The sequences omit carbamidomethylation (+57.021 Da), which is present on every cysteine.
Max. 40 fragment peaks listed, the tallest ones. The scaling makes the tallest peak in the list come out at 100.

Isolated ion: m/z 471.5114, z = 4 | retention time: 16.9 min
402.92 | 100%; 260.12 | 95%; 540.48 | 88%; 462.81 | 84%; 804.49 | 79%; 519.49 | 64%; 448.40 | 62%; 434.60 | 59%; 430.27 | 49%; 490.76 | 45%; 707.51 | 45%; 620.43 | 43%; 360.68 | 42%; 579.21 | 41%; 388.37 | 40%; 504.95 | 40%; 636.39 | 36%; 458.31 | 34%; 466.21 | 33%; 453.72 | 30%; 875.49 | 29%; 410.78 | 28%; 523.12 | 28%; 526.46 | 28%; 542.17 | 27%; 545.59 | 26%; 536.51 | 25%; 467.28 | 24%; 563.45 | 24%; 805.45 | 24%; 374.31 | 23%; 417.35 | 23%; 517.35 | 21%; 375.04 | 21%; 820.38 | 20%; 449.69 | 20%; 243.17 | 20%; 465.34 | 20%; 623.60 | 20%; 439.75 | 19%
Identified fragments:
mz,ion
402.92,y7++
260.12,y2 or b2
540.48,b9++
804.49,y7
519.49,y4
448.40,b7++
707.51,y6
620.43,y5
360.68,b9+++
388.37,y3
504.95,b8++
875.49,y8
542.17,b14+++ or y14+++
563.45,y10++
805.45,y7 iso1
517.35,b4
243.17,b2-NH3 or y2-NH3
623.60,b11-H2O++
Candidates, best first: {"MQKEIQHLAPSTMKIK": "near certain"}
PTMs: none; Mass error: -0.2 ppm; Intensity explained: 55%; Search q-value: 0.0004; Source protein: Actin (act-5, O45815); Order not shown by the fragments: M1-E4, I5-Q6, K14-K16

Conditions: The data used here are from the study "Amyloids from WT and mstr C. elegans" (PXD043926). The sample was prepared from Caenorhabditis elegans. Digestion protease: trypsin. Instrument: Orbitrap Fusion Lumos (fragmentation by HCD). Fragment tolerance: 0.5 m/z.